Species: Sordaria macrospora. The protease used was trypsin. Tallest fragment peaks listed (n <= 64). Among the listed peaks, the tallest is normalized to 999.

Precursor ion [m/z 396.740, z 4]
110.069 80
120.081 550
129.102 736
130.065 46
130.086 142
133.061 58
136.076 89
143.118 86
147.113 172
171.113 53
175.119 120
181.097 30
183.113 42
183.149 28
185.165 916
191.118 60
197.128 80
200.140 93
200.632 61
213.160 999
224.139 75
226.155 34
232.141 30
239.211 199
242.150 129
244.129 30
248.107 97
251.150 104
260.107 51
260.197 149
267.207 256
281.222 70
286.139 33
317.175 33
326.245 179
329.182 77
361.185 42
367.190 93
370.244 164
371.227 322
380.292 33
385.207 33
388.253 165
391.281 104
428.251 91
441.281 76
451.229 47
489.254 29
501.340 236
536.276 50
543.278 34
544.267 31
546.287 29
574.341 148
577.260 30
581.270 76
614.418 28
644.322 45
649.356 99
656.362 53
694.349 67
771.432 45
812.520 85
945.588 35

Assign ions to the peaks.
147.113: y1
260.197: y2
388.253: y3
501.340: y4
614.418: y5
812.520: y7
200.140: b2
329.182: b3
428.251: b4
644.322: b6
129.102: y1-H2O
130.086: y1-NH3
370.244: y3-H2O
371.227: y3-NH3
183.113: b2-NH3

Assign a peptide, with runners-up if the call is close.
AKEVTDKPTLIQLK, 0.99

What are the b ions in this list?
b2, b3, b4 and b6.

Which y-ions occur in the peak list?
y1, y2, y3, y4, y5 and y7.

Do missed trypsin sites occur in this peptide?
1 in total, after K2.

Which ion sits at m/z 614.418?
What appears at m/z 614.418 is y5, namely the last 5 residues (LIQLK), charge 1+.